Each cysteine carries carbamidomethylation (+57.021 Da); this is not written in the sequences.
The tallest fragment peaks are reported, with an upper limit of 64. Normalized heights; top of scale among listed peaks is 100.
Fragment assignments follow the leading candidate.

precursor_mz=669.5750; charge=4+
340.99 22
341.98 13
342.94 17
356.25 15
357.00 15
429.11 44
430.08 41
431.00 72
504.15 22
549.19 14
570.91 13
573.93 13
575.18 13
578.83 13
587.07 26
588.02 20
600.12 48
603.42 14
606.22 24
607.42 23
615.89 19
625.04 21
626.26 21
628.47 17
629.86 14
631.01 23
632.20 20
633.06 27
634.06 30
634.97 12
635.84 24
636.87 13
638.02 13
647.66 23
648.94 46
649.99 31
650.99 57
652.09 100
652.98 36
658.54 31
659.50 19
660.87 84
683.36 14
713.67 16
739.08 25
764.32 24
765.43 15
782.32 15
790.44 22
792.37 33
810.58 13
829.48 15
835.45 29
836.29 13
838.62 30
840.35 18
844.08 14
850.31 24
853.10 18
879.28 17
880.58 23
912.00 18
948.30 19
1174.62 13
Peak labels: 549.19 = y5, 606.22 = y6, 792.37 = y8, 879.28 = y9, 739.08 = y15 2+, 838.62 = y18 2+, 912.00 = y19 2+, 683.36 = b7, 782.32 = b8, 1174.62 = y12-H2O, 764.32 = b8-H2O, 835.45 = b9-H2O, 765.43 = b8-H2O isotope, 836.29 = b9-H2O isotope
Proposed peptide: GVNPDEAVAFGAAVQGSILSGEGGDETK (good, 90%)
Modified residues: none | Theoretical neutral mass: 2674.2722 Da | Bonds covered: 9 of 27 | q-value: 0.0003 | Observed mass: 2674.271 Da | Residues the ladder does not order: G1-A7, G11-A13, V14-L19, G21-E22, G24-K28

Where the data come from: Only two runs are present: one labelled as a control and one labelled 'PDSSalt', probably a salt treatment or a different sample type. enzyme=trypsin. How were the ions fragmented? By CID. Expect fragment mass errors of up to 0.5 m/z.